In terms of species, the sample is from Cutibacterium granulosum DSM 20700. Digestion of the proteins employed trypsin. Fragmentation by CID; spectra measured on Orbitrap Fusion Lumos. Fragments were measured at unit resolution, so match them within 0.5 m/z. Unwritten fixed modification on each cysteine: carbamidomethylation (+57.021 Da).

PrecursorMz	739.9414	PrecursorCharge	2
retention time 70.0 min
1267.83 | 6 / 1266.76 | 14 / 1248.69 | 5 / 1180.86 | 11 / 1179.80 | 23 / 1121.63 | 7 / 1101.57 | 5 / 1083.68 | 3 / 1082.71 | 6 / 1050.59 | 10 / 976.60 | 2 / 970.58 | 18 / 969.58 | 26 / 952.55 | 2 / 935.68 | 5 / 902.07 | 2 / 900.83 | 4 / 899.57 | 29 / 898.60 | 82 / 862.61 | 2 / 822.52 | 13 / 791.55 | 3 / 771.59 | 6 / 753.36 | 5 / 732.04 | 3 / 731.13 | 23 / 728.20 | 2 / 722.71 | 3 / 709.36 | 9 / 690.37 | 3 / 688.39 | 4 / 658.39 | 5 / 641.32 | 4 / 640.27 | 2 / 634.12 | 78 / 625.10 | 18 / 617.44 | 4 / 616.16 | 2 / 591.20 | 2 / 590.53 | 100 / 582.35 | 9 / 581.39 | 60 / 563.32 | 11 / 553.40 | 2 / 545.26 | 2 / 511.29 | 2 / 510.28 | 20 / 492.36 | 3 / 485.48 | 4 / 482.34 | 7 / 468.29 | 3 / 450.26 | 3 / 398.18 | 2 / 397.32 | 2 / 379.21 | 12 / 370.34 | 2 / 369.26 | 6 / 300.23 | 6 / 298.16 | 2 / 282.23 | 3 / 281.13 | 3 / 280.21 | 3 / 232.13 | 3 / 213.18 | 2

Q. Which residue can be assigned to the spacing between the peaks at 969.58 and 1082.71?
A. A residue mass of 113.08, that of leucine or isoleucine (L/I), matches the observed gap of 113.13.

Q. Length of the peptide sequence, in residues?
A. Peptide length = 14 residues.

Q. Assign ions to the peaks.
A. 617.44 y5, 688.39 y6, 898.60 y8, 969.58 y9, 1082.71 y10, 1179.80 y11, 590.53 y11 2+, 1266.76 y12, 634.12 y12 2+, 213.18 b2, 397.32 b4, 510.28 b5, 581.39 b6, 791.55 b8, 862.61 b9, 976.60 b10, 952.55 y9-NH3, 1248.69 y12-H2O, 625.10 y12-H2O 2+, 282.23 b3-H2O, 379.21 b4-H2O, 492.36 b5-H2O, 563.32 b6-H2O, 369.26 a4, 482.34 a5, 553.40 a6, 731.13 precursor-H2O 2+, 511.29 b5 M+1, 582.35 b6 M+1, 899.57 y8 M+1, 970.58 y9 M+1, 1083.68 y10 M+1, 1180.86 y11 M+1, 1267.83 y12 M+1

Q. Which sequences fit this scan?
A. VLSPIAPLANWGLK
Probability: 99%

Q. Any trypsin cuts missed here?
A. None were missed.